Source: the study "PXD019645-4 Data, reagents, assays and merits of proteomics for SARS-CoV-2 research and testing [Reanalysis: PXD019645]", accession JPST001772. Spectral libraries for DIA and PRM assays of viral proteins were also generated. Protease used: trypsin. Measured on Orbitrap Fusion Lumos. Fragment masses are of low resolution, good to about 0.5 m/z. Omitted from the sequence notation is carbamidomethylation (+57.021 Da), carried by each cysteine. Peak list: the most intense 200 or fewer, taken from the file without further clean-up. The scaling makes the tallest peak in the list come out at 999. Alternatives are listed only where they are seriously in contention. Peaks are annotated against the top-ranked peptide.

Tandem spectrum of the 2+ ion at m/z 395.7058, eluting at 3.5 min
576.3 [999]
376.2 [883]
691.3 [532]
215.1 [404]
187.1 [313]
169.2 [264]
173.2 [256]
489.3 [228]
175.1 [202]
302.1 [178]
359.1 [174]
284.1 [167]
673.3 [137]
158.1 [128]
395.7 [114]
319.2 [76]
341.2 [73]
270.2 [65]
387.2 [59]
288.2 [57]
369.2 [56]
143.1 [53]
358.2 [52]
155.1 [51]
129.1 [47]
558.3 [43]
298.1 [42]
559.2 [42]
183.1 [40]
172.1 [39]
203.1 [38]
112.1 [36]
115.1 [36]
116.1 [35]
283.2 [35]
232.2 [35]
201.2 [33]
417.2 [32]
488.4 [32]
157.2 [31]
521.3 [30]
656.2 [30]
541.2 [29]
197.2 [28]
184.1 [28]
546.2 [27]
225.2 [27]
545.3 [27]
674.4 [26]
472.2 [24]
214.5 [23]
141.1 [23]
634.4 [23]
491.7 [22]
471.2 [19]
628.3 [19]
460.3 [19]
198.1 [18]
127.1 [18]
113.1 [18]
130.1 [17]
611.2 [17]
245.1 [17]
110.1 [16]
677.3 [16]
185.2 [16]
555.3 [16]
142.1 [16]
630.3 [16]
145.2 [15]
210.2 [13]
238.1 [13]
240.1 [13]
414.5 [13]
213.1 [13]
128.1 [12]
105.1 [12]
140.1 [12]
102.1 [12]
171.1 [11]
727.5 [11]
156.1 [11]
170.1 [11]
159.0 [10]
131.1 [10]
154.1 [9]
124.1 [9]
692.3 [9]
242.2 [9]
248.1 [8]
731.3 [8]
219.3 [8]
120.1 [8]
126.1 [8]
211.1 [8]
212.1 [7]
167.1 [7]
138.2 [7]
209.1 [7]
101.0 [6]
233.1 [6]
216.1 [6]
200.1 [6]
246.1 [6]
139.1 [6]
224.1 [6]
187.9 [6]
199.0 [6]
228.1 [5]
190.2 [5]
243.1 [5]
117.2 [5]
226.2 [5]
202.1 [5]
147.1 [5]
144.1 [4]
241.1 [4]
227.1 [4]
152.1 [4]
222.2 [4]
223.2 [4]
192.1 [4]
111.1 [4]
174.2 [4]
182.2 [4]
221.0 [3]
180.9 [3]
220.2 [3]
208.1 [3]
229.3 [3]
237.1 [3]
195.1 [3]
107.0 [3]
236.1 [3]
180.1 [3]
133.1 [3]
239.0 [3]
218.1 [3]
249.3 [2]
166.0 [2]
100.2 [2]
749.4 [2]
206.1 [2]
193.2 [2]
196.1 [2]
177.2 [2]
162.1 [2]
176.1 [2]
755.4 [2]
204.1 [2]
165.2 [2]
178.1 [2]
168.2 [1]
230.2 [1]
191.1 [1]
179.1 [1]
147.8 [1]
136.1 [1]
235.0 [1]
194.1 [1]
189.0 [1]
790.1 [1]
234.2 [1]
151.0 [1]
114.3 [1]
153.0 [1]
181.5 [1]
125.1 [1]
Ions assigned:
- y1 +R, 175.1
- y2 +G, 232.2
- y3 +S, 319.2
- y4 +G, 376.2
- y5 +I, 489.3
- y6 +S, 576.3
- y7 +D, 691.3
- b2 +VD, 215.1
- b3 +S, 302.1
- y1-18, 157.2
- y1-17, 158.1
- y4-18, 358.2
- y4-17, 359.1
- y6-18, 558.3
- y7-18, 673.3
- b2-18, 197.2
- b3-18, 284.1
- b6-18, 541.2
- a2, 187.1
- y7 M+1, 692.3
ID: VDSIGSGR (confidence 0.99)
Formula: C31H55N11O13
Theoretical neutral mass: 789.3981 Da
Bonds covered: 7 of 7
Observed mass: 789.397 Da